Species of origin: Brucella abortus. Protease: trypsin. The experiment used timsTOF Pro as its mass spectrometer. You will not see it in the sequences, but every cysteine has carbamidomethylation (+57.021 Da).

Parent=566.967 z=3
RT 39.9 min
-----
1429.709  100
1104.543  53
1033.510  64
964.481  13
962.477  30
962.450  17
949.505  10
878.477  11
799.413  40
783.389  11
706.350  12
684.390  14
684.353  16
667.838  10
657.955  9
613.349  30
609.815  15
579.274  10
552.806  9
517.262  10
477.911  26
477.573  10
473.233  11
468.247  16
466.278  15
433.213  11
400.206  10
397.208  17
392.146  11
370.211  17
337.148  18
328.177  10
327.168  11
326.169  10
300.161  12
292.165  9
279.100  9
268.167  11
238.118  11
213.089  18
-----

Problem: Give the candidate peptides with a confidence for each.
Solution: VAVPDIAAYDAFYKR
Estimated probability: 99%
Competing matches: nothing close

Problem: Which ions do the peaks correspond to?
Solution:
internal PD: 213.09
internal AVP: 268.17
internal YD: 279.10
internal YK: 292.17
internal PDIA: 397.21
y6^2: 400.21
y3: 466.28
internal PDIAA: 468.25
y7-17^2: 473.23
y8^2: 517.26
y4: 613.35
y5: 684.39
y12-18^2: 706.35
y6: 799.41
y7: 962.48
y8: 1033.51
y9: 1104.54
y12: 1429.71

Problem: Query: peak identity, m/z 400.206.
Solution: The ion observed at m/z 400.206 is y6^2. It represents the last 6 residues (DAFYKR), charge 2+.

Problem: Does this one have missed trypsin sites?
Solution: 1 in total, after K14.